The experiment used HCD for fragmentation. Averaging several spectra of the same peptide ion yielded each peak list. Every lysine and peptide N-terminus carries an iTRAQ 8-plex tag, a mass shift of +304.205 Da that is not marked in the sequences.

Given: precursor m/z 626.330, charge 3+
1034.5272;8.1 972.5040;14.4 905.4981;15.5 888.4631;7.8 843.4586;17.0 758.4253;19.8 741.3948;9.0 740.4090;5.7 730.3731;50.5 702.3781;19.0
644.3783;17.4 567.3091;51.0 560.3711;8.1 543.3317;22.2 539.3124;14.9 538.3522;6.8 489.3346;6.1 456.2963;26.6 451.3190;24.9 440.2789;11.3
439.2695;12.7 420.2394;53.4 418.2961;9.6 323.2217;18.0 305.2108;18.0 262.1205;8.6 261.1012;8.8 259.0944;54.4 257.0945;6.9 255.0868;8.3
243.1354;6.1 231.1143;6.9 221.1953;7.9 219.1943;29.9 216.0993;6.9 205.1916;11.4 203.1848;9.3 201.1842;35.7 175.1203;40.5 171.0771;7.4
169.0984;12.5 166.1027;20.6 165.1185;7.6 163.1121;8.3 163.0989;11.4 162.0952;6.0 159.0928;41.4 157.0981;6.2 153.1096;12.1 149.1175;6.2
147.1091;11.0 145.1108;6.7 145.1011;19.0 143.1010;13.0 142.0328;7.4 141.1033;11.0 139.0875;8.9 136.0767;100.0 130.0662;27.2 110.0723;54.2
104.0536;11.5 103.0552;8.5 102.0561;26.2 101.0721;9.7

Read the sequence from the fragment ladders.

The neutral mass is 1875.968 Da for the 3+ precursor at m/z 626.330.

y-ion series, C-terminus onward, starting at 19.018 (water plus a proton):
y1 175.1203: +156.1025 = R
y 456.2963: +281.1760 = residues not identified by this step
y 543.3317: +87.0354 = S
y 644.3783: +101.0466 = T
y 758.4253: +114.0470 = N
y 905.4981: +147.0728 = F
y 1034.5272: +129.0291 = E
Last y -> MH+ (whole peptide): 842.45 = residues not identified by this step

Here is the b series, read from the N-terminus and starting from a proton (1.007):
b1 420.2394: +419.2321 = D with the terminal +304.21
b2 567.3091: +147.0697 = F
b3 730.3731: +163.0640 = Y
b4 843.4586: +113.0855 = L/I
b5 972.5040: +129.0454 = E

That gives DFYLEFNTS<gap 281.1760>R; these steps do not settle the rest. Mass does not tell L from I, so L stands for either.

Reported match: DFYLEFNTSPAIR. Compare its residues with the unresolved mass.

281.1760 = PAI (calculated 281.174)
Total: 1875.967 Da calculated, 1875.968 Da from the precursor.

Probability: 99%
Assignments: Imm-E at 102.0561, Imm-Y at 136.0767, int. PA-CO at 141.1033, int. PA at 169.0984, y1 at 175.1203, int. NT at 216.0993, int. LE at 243.1354, int. FN at 262.1205, tag ion at 305.2108, b1 at 420.2394, y4-NH3 at 439.2695, y4 at 456.2963, a2 at 539.3124, y5 at 543.3317, b2 at 567.3091, y6 at 644.3783, a3 at 702.3781, b3 at 730.3731, y7-H2O at 740.4090, y7-NH3 at 741.3948, y7 at 758.4253, b4 at 843.4586, y8-NH3 at 888.4631, y8 at 905.4981, b5 at 972.5040, y9 at 1034.5272